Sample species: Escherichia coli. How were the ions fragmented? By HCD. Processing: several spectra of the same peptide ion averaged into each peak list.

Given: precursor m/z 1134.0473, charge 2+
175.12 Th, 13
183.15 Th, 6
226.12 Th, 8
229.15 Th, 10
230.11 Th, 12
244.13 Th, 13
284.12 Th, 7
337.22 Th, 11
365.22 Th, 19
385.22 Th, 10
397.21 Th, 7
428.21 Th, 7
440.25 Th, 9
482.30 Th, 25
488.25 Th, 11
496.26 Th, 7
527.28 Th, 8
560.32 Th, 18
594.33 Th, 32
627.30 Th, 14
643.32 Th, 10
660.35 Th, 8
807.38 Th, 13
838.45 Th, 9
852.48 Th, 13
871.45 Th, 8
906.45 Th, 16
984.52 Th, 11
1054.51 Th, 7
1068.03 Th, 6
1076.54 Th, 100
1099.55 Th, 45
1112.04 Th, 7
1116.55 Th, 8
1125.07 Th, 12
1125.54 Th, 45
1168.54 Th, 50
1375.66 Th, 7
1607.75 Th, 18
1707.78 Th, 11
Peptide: DLRQFPNIDNAYMELGTNR - firm
Modified residues: none; Molecular formula: C97H151N29O32S; Protein: Glutamine-binding periplasmic protein (glnH, P0AEQ3); Protein's organism: Escherichia coli
Fragment annotation:
175.12 Th, 13 [y1]
183.15 Th, 6 [none]
226.12 Th, 8 [none]
229.15 Th, 10 [none]
230.11 Th, 12 [none]
244.13 Th, 13 [none]
284.12 Th, 7 [none]
337.22 Th, 11 [none]
365.22 Th, 19 [none]
385.22 Th, 10 [b3]
397.21 Th, 7 [none]
428.21 Th, 7 [none]
440.25 Th, 9 [none]
482.30 Th, 25 [none]
488.25 Th, 11 [none]
496.26 Th, 7 [none]
527.28 Th, 8 [none]
560.32 Th, 18 [y5]
594.33 Th, 32 [none]
627.30 Th, 14 [none]
643.32 Th, 10 [b5-NH3]
660.35 Th, 8 [b5]
807.38 Th, 13 [none]
838.45 Th, 9 [none]
852.48 Th, 13 [none]
871.45 Th, 8 [b7]
906.45 Th, 16 [none]
984.52 Th, 11 [b8]
1054.51 Th, 7 [none]
1068.03 Th, 6 [y18-NH3 2+]
1076.54 Th, 100 [y18 2+]
1099.55 Th, 45 [b9]
1112.04 Th, 7 [none]
1116.55 Th, 8 [none]
1125.07 Th, 12 [none]
1125.54 Th, 45 [precursor-NH3 2+]
1168.54 Th, 50 [y10]
1375.66 Th, 7 [none]
1607.75 Th, 18 [y14]
1707.78 Th, 11 [b14]